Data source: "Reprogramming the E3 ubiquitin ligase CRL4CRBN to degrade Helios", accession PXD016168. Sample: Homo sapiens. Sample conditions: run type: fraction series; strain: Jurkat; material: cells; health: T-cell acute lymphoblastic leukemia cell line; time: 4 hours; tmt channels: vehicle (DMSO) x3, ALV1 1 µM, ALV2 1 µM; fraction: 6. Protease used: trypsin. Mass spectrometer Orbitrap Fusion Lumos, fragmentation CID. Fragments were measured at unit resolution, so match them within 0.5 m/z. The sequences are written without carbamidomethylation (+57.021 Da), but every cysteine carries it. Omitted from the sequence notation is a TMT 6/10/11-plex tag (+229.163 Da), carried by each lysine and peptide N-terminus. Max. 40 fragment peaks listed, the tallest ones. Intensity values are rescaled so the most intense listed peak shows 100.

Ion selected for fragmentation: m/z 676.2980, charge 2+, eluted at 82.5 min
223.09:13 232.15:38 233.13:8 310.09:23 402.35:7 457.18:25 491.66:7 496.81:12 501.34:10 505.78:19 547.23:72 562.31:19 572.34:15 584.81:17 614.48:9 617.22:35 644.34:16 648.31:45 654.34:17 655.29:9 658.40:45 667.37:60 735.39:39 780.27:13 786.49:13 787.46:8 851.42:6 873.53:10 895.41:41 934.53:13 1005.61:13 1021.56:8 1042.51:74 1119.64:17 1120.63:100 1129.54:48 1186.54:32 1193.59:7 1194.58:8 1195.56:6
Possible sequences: {"DLNYCFSGM[Oxidation]": 0.99}
Elemental formula: C55[13C]4H87N12[15N]O19S2
Error: +2.0 ppm
Explained intensity: 43%
Backbone bonds with an ion: 6 of 8
Cleavage: one end was not made by the enzyme
Order taken from the database: D1-N3
Assigned peaks:
  223.09 y2
  310.09 y3
  457.18 y4
  617.22 y5
  780.27 y6
  572.34 b3
  735.39 b4
  895.41 b5
  1042.51 b6
  1129.54 b7
  1186.54 b8
  667.37 p-H2O^2+